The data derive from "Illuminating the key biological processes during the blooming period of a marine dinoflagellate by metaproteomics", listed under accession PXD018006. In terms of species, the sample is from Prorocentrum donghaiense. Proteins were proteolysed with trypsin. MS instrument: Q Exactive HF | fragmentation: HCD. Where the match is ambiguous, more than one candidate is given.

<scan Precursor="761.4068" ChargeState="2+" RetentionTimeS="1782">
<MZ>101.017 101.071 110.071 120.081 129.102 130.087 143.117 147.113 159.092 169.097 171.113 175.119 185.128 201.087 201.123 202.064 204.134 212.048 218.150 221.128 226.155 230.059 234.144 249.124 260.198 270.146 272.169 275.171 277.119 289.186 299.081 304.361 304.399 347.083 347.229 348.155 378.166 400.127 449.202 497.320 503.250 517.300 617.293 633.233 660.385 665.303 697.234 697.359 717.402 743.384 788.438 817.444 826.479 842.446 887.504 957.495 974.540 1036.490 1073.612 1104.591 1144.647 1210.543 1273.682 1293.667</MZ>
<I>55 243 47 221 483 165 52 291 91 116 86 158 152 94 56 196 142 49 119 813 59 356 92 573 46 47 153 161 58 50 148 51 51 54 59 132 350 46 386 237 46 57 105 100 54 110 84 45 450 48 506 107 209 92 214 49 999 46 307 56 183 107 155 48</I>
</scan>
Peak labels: 120.081: immonium F, 143.117: internal-AV-CO, 171.113: internal-AV, 175.119: y1, 201.087: internal-EA, 221.128: a2, 226.155: internal-PK, 249.124: b2, 272.169: y2, 277.119: internal-FE, 348.155: internal-FEA, 378.166: b3, 449.202: b4, 497.320: y4, 617.293: b6-H2O, 660.385: y5, 717.402: y6, 788.438: y7, 887.504: y8, 974.540: y9, 1073.612: y10, 1144.647: y11, 1273.682: y12
Sequences that fit:
#1 TFEAVSVAGYPKPR (firm)
Modifications: none | Molecular formula: C70H108N18O20 | Calculated mass: 1520.7987 Da | Backbone bonds with an ion: 11 of 13 | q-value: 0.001 | Protein match: Uncharacterized protein (PCOR1329_LOCUS58269, A0ABN9VLB7) | Location: 44-57 | Neutral mass: 1520.799 Da